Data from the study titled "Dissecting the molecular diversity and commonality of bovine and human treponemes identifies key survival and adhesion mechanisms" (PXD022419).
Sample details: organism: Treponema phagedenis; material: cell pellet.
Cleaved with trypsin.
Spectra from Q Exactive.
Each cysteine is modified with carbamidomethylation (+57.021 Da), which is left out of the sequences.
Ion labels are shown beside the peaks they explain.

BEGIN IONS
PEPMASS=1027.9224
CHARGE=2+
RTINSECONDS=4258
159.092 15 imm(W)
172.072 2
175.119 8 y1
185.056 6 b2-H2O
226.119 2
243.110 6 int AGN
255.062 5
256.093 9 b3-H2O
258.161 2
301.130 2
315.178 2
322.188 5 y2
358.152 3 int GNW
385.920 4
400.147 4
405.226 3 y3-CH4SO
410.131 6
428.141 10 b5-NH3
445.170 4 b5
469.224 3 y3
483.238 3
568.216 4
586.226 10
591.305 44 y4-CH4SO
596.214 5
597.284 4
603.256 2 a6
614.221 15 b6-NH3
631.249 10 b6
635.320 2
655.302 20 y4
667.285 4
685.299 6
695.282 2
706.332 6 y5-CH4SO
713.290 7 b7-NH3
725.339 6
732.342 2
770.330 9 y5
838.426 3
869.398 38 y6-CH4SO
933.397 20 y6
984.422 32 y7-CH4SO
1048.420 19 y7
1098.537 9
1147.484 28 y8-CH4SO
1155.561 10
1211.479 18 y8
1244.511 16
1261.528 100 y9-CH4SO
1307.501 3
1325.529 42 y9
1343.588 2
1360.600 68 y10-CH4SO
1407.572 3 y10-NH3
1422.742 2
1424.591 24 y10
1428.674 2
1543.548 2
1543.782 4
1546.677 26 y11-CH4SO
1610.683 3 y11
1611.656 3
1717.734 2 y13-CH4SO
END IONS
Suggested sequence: DSAGNWVNYDYDWM(ox)FR, 0.99
Modified residues: oxidation on M14
Theoretical neutral mass: 2053.8265 Da
Error: +1.8 ppm
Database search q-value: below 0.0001
Source protein: glycerophosphodiester phosphodiesterase (glpQ, A0AAE6IW36)
Stretches of unproven order: D1-N5